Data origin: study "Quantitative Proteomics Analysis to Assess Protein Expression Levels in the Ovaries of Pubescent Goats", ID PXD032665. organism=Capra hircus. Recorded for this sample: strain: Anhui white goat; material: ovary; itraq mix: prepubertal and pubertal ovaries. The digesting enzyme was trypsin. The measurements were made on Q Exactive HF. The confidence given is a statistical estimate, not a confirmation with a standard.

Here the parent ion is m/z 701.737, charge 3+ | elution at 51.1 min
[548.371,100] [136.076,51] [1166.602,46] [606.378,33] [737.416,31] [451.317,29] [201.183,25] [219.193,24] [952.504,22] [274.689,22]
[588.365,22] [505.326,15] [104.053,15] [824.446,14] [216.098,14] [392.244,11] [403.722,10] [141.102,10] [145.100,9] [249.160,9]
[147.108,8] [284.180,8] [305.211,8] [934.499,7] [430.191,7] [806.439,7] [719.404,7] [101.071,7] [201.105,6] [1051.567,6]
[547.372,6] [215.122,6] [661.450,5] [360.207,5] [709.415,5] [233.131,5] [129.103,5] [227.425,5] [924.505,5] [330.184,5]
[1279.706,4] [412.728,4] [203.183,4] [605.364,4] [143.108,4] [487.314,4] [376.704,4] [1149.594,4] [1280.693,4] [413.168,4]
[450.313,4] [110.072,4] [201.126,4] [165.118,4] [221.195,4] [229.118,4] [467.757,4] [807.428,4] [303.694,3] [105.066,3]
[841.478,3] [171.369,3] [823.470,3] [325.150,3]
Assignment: [iTRAQ8plex]-SLTMSQVDLYIPK[iTRAQ8plex]
Assignment confidence: high, 99%
Alternatives: none
PTMs: an iTRAQ 8-plex tag on the N-terminus and an iTRAQ 8-plex tag on K13 | Bond coverage: 11 of 12 | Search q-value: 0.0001
Assigned peaks:
mz,ion
451.317,y1 +K[iTRAQ8plex]
548.371,y2 +P
274.689,y2^2
661.450,y3 +I
392.244,b1 +[iTRAQ8plex]-S
505.326,b2 +L
606.378,b3 +T
737.416,b4 +M
824.446,b5 +S
952.504,b6 +Q
1051.567,b7 +V
1166.602,b8 +D
487.314,b2-H2O
588.365,b3-H2O
719.404,b4-H2O
806.439,b5-H2O
934.499,b6-H2O
924.505,a6
216.098,int SQ
229.118,int DL
430.191,int SQVD
101.071,Q immonium
104.053,M immonium
136.076,Y immonium
305.211,tag ion